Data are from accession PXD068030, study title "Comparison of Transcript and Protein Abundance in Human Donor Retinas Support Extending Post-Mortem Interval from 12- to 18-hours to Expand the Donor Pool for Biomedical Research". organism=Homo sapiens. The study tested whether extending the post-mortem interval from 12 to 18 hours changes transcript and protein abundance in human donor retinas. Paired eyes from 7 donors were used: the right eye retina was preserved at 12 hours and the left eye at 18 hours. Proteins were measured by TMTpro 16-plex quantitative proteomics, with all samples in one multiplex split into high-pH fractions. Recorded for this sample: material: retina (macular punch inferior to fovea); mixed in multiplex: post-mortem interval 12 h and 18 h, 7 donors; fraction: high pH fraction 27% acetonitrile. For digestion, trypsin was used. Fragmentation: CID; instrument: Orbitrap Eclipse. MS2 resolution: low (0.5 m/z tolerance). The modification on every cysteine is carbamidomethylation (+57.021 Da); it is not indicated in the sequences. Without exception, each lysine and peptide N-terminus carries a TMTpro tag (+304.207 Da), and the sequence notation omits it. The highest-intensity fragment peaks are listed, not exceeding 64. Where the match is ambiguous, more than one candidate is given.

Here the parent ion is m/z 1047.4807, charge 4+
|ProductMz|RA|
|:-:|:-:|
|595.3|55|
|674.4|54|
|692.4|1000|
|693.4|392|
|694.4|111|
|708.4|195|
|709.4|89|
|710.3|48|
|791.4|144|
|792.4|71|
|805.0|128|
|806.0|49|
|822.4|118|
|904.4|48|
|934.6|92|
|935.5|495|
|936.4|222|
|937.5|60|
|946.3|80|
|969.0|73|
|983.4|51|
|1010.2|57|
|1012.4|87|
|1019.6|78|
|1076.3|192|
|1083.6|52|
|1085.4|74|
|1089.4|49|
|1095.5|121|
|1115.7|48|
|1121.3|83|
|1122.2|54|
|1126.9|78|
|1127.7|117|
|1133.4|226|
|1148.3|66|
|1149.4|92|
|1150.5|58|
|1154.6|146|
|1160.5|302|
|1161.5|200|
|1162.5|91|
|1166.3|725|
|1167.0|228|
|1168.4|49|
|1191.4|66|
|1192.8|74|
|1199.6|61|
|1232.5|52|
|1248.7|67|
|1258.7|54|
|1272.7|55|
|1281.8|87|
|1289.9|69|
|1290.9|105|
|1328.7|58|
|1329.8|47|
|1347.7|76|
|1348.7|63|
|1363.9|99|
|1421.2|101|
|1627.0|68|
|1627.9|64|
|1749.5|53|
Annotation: 595.3 is y5, 692.4 is y6 +P, 791.4 is y7 +V, 904.4 is y8 +L, 1010.2 is y18²⁺, 1160.5 is y21²⁺ +STL, 1232.5 is y23²⁺ +GS, 1363.9 is y25²⁺ +FD, 822.4 is b4, 935.5 is b5 +L, 1347.7 is b8 +PEW, 805.0 is b10²⁺ +NF, 934.6 is b13²⁺ +DGS, 1149.4 is b17²⁺, 1192.8 is b18²⁺ +S, 792.4 is y7+i, 936.4 is b5+i, 1348.7 is b8+i
Sequences that fit:
#1 CVEELPEWNFDGSSTLQSEGSNSDM[Oxidation]YLVPAAMFR (prob. 98%)
Modifications: oxidation on M25
Calculated mass: 4185.8930 Da
Bond coverage: 14 of 33
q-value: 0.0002
From protein: Glutamine synthetase (GLUL, P15104)
Protein's organism: Homo sapiens